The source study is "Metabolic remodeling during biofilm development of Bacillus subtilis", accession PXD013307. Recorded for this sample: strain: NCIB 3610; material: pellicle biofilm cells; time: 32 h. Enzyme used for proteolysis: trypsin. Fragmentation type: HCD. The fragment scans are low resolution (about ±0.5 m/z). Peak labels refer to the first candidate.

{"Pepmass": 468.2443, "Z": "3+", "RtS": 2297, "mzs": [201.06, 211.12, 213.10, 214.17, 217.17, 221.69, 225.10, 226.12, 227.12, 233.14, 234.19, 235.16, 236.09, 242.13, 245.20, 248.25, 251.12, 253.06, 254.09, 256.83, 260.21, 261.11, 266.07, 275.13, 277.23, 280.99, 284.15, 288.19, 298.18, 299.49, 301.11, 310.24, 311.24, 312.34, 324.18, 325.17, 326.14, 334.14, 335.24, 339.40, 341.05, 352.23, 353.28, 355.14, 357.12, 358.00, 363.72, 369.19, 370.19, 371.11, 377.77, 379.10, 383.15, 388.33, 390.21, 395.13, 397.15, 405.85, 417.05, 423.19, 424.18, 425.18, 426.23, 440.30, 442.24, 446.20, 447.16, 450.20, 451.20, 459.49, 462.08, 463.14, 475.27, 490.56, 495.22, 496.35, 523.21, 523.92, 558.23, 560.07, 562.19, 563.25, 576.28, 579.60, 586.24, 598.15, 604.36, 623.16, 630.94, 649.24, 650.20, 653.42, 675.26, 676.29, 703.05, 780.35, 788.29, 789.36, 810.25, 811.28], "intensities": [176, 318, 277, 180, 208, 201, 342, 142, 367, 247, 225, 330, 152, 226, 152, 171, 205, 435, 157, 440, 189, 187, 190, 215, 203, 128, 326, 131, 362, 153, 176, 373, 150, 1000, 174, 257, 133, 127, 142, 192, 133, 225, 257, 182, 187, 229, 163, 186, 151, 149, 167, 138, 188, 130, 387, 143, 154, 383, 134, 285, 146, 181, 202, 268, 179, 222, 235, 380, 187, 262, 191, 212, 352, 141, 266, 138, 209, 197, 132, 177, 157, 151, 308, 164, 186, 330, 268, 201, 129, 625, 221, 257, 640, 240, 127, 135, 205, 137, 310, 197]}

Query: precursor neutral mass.
It is 1401.711 Da, since (m/z − 1.00728) × 3 gives that value.

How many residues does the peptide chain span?
11 residues long.

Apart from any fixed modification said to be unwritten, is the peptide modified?
None.

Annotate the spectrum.
260.21	y2
423.19	y3
649.24	y5
325.17	y5++
780.35	y6
523.21	y8++
653.42	y10++
245.20	b2
495.22	b4
623.16	b5
312.34	b5++
377.77	b6++
426.23	b7++
650.20	y5 isotope

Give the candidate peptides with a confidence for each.
PFLHQMPEYLK
Chance of being right: 99%
Alternative assignments: none close